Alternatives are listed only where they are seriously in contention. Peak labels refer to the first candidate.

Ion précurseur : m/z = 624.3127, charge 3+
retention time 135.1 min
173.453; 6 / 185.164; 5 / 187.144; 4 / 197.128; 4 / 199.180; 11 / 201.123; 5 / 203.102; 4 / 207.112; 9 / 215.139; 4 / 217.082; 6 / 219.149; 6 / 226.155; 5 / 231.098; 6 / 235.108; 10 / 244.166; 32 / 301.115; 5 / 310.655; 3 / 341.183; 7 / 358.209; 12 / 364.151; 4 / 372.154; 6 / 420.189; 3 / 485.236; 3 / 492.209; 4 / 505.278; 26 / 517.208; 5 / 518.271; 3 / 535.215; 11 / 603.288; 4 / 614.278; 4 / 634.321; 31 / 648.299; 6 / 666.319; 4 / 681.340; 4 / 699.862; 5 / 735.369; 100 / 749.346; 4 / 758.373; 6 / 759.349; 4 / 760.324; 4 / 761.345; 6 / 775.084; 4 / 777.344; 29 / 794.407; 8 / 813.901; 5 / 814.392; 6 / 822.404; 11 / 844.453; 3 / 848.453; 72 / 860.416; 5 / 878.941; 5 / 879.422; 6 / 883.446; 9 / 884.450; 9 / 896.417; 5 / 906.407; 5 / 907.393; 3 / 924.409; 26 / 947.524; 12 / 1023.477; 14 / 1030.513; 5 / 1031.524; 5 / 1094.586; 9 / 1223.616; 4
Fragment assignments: 244.166 -> y2 +PK, 358.209 -> y3 +N, 505.278 -> y4 +F, 634.321 -> y5 +E, 735.369 -> y6 +T, 848.453 -> y7 +I, 947.524 -> y8 +V, 1094.586 -> y9 +F, 235.108 -> b2 +YA, 420.189 -> b4 +GQ, 535.215 -> b5 +D, 648.299 -> b6 +I, 777.344 -> b7 +E, 924.409 -> b8 +F, 1023.477 -> b9 +V, 226.155 -> y2-H2O, 341.183 -> y3-NH3, 517.208 -> b5-H2O, 760.324 -> b7-NH3, 906.407 -> b8-H2O, 907.393 -> b8-NH3, 207.112 -> a2, 749.346 -> a7, 896.417 -> a8, 187.144 -> int IT-CO, 197.128 -> int IT-H2O, 203.102 -> int TE-CO, 215.139 -> int IT, 231.098 -> int TE, 301.115 -> int GQD, 372.154 -> int AGQD, 492.209 -> int TEFN
Best candidate: YAGQDIEFVITEFNPK, probability 99%
Chemical formula: C87H127N19O27
Calculated monoisotopic mass: 1869.9149 Da
Stretches of unproven order: Y1-A2, G3-Q4, P15-K16

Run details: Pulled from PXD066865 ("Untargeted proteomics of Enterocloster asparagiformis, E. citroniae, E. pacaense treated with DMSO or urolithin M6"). Study of urolithin metabolism by gut Enterocloster species. Cultures of E. asparagiformis, E. citroniae and E. pacaense were treated with urolithin M6 or DMSO vehicle, and untargeted proteomics was used to find proteins induced by the urolithin, leading to a 10-hydroxy urolithin dehydroxylase operon (uxd). Enzyme: trypsin. The measurements were made on Orbitrap Fusion.